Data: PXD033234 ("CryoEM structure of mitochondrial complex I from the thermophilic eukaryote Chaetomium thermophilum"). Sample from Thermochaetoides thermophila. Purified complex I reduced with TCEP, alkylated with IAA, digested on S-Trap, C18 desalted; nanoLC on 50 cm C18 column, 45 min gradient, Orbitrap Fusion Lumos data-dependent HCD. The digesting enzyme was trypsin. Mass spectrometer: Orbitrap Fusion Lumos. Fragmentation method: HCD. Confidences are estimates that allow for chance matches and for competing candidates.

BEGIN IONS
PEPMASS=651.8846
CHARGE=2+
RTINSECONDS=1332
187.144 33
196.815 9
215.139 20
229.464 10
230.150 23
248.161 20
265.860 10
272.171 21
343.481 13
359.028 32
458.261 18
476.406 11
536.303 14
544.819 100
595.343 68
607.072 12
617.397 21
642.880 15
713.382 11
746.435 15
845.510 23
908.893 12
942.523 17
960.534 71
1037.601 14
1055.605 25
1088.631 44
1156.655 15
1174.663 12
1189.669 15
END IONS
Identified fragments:
m/z 248.16: y2
m/z 617.40: y5
m/z 746.44: y6
m/z 845.51: y7
m/z 960.53: y8
m/z 1088.63: y9
m/z 544.82: y9^2
m/z 1189.67: y10
m/z 595.34: y10^2
m/z 215.14: b2
m/z 458.26: b4
m/z 942.52: b8
m/z 1055.61: b9
m/z 1156.66: b10
m/z 230.15: y2-H2O
m/z 536.30: y9-NH3^2
m/z 1037.60: b9-H2O
m/z 187.14: a2
m/z 642.88: precursor-H2O^2
Likeliest peptide: ITKDVEQKITK (confidence 99%)
Mods: none; Molecular formula: C57H103N15O19; Share of listed intensity explained: 79%; Cleavages seen: 9 of 10; Species: Chaetomium thermophilum; Precursor neutral mass: 1301.755 Da; Residues the ladder does not order: Q7-K8